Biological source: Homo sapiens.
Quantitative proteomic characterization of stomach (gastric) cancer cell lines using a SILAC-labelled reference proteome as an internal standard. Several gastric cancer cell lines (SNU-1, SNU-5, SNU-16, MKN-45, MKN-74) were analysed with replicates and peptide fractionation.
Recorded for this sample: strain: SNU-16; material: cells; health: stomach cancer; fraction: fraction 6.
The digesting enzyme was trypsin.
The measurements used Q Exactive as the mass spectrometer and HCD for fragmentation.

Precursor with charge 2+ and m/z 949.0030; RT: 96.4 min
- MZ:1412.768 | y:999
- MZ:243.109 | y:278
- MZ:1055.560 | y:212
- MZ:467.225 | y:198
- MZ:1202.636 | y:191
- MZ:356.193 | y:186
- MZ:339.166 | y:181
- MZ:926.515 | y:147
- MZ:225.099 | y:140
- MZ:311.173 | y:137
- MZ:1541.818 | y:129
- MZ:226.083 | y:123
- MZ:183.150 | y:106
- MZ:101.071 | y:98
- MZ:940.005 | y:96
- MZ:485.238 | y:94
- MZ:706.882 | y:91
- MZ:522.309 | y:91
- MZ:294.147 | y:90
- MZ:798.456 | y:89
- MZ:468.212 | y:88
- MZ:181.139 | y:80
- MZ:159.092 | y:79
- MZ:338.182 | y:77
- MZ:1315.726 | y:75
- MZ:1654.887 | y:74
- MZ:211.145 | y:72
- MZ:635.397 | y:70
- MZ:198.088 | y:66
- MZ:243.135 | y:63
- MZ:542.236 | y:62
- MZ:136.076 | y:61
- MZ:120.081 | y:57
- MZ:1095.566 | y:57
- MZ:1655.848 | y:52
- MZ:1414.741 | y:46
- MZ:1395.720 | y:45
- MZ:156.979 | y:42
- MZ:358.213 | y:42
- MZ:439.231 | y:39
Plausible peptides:
  QNLEPLFEQYINNLR(+6), probability 0.99
Elemental formula: C79[13C]6H131N23O26; Precursor error: +4.1 ppm; Matched intensity: 86%; Bonds covered: 11 of 14; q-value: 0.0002; Neutral mass: 1895.991 Da; Order not shown by the fragments: Q1-N2, N12-L14
Marked peaks: 1412.768 y11, 243.109 b2, 1055.560 y8, 467.225 b4-H2O, 1202.636 y9, 356.193 b3, 339.166 b3-NH3, 926.515 y7, 225.099 b2-H2O, 1541.818 y12, 226.083 b2-NH3, 183.150 internal PL-CO, 101.071 a1, 940.005 precursor-H2O 2+, 485.238 b4, 706.882 y11 2+, 522.309 y4, 798.456 y6, 468.212 b4-NH3, 181.139 y1, 338.182 b3-H2O, 1315.726 y10, 1654.887 y13, 211.145 internal PL, 635.397 y5, 243.135 internal LE, 136.076 imm. Y, 120.081 imm. F, 1395.720 y11-NH3, 358.213 internal PLF